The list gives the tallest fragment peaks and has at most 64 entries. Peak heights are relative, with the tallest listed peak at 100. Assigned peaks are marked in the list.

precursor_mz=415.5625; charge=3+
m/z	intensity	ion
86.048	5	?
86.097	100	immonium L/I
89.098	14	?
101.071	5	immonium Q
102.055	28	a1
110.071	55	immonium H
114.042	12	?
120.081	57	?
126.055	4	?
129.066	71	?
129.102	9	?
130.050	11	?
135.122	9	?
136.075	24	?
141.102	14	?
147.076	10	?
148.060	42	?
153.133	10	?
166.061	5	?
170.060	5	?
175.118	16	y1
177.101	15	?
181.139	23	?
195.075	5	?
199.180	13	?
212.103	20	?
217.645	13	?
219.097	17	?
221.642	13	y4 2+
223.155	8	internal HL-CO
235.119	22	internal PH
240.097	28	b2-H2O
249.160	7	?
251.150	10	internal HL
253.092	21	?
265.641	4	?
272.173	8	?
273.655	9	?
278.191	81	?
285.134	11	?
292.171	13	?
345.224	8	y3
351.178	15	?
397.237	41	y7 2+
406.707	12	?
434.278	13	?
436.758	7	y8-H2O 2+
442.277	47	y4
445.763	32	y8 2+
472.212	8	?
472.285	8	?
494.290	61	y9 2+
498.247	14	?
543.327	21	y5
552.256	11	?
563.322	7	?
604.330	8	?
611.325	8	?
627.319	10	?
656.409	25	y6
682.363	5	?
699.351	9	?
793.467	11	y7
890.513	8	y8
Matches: {"EQPPHLTPGIR": "99%"}
Elemental formula: C55H89N17O16
Calculated mass: 1243.6673 Da
Precursor error: -1.3 ppm
Explained intensity: 44%
Protein match: Phosphoserine phosphatase (PSPH, P78330)
Taxon: Homo sapiens
Neutral mass: 1243.666 Da

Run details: Sample source (organism): Homo sapiens. Steady-state SILAC comparison of autophagy-deficient (Atg5 knockout) and wild-type primary human fibroblasts. Heavy-labeled wild-type cells with vector were mixed 1:1 with unlabeled Atg5-/- cells from quiescent cultures, then fractionated and analyzed by LC-MS/MS. Sample details: run type: fraction series; material: primary fibroblasts, quiescent; genotype: mixed 1:1: Atg5 knockout and wild type with vector; method: SILAC 13C6 Arg/Lys heavy (wild type) vs light (Atg5-/-), high-pH fractionation, Q Exactive; silac mix: heavy wild type plus vector, light Atg5-/-; fraction: fraction 4. Precursor fragmentation: HCD.